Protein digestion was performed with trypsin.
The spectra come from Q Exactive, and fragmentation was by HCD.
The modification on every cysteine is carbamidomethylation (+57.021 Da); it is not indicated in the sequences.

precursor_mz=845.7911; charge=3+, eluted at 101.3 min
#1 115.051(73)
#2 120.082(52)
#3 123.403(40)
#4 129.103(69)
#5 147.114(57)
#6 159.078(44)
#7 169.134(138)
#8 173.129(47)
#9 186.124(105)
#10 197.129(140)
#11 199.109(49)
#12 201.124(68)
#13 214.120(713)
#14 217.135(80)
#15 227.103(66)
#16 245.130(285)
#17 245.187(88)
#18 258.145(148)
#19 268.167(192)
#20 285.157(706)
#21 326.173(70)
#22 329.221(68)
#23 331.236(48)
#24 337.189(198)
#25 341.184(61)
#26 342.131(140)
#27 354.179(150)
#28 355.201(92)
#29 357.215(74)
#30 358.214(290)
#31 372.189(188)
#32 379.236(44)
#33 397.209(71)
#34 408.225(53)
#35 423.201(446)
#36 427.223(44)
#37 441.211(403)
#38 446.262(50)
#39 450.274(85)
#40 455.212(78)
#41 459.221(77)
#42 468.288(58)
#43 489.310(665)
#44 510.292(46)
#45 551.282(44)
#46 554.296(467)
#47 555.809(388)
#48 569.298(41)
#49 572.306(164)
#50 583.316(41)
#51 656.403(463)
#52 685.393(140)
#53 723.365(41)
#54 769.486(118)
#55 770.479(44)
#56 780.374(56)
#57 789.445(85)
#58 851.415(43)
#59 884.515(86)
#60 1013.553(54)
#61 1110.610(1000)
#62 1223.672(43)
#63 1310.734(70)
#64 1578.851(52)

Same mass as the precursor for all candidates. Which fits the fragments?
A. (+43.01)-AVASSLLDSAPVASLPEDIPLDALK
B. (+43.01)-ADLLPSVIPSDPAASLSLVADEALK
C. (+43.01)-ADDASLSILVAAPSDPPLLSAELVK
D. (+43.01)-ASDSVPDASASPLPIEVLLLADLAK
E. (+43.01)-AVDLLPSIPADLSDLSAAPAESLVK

(+43.01)-AVASSLLDSAPVASLPEDIPLDALK, choice A. How many b and y ions does each candidate match? 18 for A, 3 for B, 2 for C, 4 for D and 3 for E.

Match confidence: highly likely
Annotated peaks:
mz,ion
147.11,y1 +K
331.24,y3 +AL
446.26,y4 +D
656.40,y6 +PL
769.49,y7 +I
884.52,y8 +D
1013.55,y9 +E
1110.61,y10 +P
555.81,y10²⁺
1310.73,y12 +SL
789.45,y15²⁺ +PVA
115.05,b1 +(+43.01)-A
214.12,b2 +V
285.16,b3 +A
372.19,b4 +S
459.22,b5 +S
572.31,b6 +L
685.39,b7 +L
129.10,y1-H2O
354.18,b4-H2O
441.21,b5-H2O
554.30,b6-H2O
186.12,a2
159.08,internal-AS
169.13,internal-PV-CO
173.13,internal-SL-CO
197.13,internal-PV
199.11,internal-PE-CO
201.12,internal-SL
227.10,internal-PE
258.15,internal-VAS
268.17,internal-APV
326.17,internal-DIP
342.13,internal-PED
355.20,internal-SAPV
397.21,internal-PLDA
427.22,internal-SLPE
510.29,internal-PLDAL